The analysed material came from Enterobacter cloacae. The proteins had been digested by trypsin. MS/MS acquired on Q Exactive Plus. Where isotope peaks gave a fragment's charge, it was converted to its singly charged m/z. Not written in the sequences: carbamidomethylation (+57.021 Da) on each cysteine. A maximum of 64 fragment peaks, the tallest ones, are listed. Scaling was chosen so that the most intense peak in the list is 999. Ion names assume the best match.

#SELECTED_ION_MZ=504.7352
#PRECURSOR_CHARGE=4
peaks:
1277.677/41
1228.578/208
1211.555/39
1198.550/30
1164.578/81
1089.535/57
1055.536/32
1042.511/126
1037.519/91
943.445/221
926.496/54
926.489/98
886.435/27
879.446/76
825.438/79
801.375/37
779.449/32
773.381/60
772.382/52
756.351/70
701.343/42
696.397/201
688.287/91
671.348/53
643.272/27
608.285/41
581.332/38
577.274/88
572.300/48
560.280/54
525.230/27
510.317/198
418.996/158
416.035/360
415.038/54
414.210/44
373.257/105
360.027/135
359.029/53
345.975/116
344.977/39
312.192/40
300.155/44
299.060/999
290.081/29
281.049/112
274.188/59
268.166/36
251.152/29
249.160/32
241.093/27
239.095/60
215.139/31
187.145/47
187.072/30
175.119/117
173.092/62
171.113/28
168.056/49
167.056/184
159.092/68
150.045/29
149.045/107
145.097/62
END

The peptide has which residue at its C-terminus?
R, arginine.

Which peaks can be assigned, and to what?
159.092 [imm(W)], 175.119 [y1], 249.160 [a2], 274.188 [y2], 373.257 [y3], 414.210 [b3], 510.317 [y4], 608.285 [y9(2+)], 688.287 [b5], 696.397 [y5], 773.381 [a6], 801.375 [b6], 825.438 [y6], 926.489 [y7], 1037.519 [y8-18], 1055.536 [y8]

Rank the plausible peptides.
YLHCNLCETEWHVVR
Reliability: confident, 99%

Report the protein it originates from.
Protein FdhE homolog (fdhE, A0A377LQ54), residues 212 to 226.